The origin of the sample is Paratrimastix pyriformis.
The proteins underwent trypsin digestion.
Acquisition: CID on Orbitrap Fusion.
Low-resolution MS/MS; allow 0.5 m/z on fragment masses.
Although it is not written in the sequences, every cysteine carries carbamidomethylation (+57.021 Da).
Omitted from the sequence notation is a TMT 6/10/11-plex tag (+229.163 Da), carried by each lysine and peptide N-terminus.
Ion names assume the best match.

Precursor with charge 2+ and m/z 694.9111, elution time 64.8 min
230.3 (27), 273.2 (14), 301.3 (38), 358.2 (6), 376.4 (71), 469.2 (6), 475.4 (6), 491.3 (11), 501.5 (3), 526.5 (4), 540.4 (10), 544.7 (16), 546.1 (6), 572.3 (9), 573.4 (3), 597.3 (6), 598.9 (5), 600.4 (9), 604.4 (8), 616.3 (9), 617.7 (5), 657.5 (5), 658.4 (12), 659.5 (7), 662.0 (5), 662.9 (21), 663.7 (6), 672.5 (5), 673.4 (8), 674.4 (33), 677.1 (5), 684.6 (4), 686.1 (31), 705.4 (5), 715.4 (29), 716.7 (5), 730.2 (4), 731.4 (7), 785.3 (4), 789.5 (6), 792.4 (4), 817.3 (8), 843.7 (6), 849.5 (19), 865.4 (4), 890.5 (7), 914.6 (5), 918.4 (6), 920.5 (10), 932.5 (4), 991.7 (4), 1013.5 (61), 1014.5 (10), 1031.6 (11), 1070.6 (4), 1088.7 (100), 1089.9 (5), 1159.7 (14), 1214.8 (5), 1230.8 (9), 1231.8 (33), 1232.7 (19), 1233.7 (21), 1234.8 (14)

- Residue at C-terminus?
  Lysine (K).

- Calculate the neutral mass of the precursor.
  1387.808 Da = 2 × (m/z − 1.00728).

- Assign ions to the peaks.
  y1 376.4 | y2 475.4 | a3 572.3 | b3 600.4 | y4-NH3 657.5 | y4 674.4 | precursor-H2O++ 686.1 | b4 715.4 | y5 789.5 | b6 914.6 | b7 1013.5 | y7 1031.6

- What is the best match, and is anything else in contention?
  * QLEDQAVK [0.99]

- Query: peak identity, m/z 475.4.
  Peak at m/z 475.4, assigned y2: the last 2 residues (VK), charge 1+.

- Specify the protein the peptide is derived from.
  Kinetochore protein Spc24 (PAPYR_6087, A0ABQ8UKN2), residues 67 to 74.

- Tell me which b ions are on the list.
  b3, b4, b6 and b7.

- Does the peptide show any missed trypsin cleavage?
  There are none.